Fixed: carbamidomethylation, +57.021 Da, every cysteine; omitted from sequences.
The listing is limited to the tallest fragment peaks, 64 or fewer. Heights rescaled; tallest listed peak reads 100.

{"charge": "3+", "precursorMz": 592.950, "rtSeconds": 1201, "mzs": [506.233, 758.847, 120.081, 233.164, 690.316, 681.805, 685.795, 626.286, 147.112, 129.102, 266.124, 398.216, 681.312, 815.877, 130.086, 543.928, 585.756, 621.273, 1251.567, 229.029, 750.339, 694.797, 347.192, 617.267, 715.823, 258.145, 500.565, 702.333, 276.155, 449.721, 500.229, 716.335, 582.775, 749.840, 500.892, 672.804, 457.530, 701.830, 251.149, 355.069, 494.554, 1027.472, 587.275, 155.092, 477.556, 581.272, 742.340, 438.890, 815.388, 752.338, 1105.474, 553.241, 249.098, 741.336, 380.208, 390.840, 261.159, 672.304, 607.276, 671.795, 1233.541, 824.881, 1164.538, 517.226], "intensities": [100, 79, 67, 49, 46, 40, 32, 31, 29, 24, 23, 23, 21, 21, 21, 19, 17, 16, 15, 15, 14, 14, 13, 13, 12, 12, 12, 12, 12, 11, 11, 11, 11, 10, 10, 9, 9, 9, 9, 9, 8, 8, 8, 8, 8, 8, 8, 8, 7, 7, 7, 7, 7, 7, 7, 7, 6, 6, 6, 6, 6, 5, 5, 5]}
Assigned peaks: 120.08 is Imm-F; 129.10 is y1-H2O; 130.09 is y1-NH3; 147.11 is y1; 233.16 is a2; 251.15 is internal LH; 258.15 is y2-H2O; 261.16 is b2; 266.12 is internal HQ; 276.16 is y2; 347.19 is y3; 380.21 is b3-H2O; 398.22 is b3; 449.72 is y7^2; 506.23 is y12^3; 543.93 is y13^3; 582.78 is b9^2; 587.28 is precursor-NH3^3; 626.29 is y10^2; 681.31 is y11-H2O^2; 681.81 is y11-NH3^2; 690.32 is y11^2; 715.82 is b11^2; 742.34 is b12-H2O^2; 749.84 is y12-H2O^2; 750.34 is y12-NH3^2; 758.85 is y12^2; 815.39 is y13^2; 1027.47 is y8; 1251.57 is y10
Potential peptides:
1. FLHQSHEEREHAEK | 99%
Molecular formula: C76H113N25O25 | Bond coverage: 10 of 13 | Observed mass: 1775.828 Da | Cleavage: one end was not made by the enzyme | Stretches of unproven order: S5-H6, E8-R9, E10-H11

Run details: The material is from Homo sapiens. Sample conditions: material: frontal cortex; clinical group: Alzheimer's disease. Cleaved with trypsin. Fragment spectra were generated by HCD and measured on Orbitrap Eclipse.